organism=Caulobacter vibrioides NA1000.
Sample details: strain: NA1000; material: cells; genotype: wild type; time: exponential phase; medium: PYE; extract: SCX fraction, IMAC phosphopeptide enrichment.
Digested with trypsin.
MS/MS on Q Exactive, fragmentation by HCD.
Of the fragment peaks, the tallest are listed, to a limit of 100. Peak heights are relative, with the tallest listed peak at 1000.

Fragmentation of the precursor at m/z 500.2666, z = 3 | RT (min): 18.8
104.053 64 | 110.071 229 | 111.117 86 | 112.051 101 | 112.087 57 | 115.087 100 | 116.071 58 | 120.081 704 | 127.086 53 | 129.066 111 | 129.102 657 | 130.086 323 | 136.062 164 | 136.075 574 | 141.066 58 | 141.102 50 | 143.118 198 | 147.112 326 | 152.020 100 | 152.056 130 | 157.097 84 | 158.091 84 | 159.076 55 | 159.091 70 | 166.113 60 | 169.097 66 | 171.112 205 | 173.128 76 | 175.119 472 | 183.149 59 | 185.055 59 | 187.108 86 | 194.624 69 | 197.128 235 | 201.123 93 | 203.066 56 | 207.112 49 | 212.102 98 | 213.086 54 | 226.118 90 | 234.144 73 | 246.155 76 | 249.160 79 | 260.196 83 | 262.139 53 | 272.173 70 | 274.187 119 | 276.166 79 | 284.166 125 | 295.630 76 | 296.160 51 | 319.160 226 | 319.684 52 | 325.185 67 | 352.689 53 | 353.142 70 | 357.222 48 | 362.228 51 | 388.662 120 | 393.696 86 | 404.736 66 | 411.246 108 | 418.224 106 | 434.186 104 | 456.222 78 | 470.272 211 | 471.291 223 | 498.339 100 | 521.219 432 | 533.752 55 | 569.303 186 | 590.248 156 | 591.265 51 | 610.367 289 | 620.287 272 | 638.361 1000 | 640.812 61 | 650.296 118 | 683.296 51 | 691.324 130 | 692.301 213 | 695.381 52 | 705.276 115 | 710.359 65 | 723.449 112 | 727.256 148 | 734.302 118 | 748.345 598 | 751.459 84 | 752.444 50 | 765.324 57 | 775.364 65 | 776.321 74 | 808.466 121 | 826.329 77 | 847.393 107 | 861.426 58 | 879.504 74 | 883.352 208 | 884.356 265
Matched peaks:
147.112: y1
262.139: y2
319.160: y3
434.186: y4
521.219: y5
620.287: y6
691.324: y7
748.345: y8
861.426: y9
470.272: b4
284.166: b5 2+
638.361: b6
319.684: b6 2+
808.466: b8
404.736: b8 2+
879.504: b9
129.102: y1-H2O
130.086: y1-NH3
610.367: a6
112.087: R-NH3 immonium
First choice: AREIPAIGAVSDGDK, secure
Species: Caulobacter vibrioides; Precursor neutral mass: 1497.778 Da; Stretches of unproven order: A1-I4